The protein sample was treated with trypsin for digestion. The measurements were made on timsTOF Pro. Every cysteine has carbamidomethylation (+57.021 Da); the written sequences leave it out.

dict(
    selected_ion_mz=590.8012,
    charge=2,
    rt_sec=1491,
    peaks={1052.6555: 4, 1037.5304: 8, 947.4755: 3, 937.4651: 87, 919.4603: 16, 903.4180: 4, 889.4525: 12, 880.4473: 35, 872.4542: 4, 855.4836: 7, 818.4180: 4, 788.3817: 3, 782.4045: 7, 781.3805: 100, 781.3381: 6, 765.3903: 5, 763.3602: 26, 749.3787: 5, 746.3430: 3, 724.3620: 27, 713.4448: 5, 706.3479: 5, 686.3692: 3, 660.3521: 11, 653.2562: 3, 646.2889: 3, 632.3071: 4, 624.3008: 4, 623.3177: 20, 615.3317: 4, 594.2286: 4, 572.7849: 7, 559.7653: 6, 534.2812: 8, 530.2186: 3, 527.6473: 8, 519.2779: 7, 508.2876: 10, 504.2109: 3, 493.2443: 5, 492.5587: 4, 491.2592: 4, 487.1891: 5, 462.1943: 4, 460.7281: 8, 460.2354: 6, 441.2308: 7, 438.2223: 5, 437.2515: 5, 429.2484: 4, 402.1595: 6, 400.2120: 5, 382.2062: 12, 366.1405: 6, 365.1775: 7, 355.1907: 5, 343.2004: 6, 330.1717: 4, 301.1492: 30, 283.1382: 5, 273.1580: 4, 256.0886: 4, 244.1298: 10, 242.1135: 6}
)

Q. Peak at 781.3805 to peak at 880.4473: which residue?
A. The match is valine (V): gap 99.0668, residue mass 99.0684.

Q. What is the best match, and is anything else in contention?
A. GSVGVGTDAYVR [very high]

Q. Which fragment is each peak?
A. 437.2515 y3; 508.2876 y4; 623.3177 y5; 724.3620 y6; 781.3805 y7; 880.4473 y8; 937.4651 y9; 244.1298 b3; 301.1492 b4; 400.2120 b5; 491.2592 y4-NH3; 706.3479 y6-H2O; 763.3602 y7-H2O; 919.4603 y9-H2O; 460.2354 y9-H2O++; 460.7281 y9-NH3++; 283.1382 b4-H2O; 382.2062 b5-H2O

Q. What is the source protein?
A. TonB-dependent receptor (CCNA_00028, A0A0H3C5S7), residues 192 to 203.

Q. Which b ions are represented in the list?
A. b3, b4 and b5.

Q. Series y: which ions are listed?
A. y3, y4, y5, y6, y7, y8 and y9.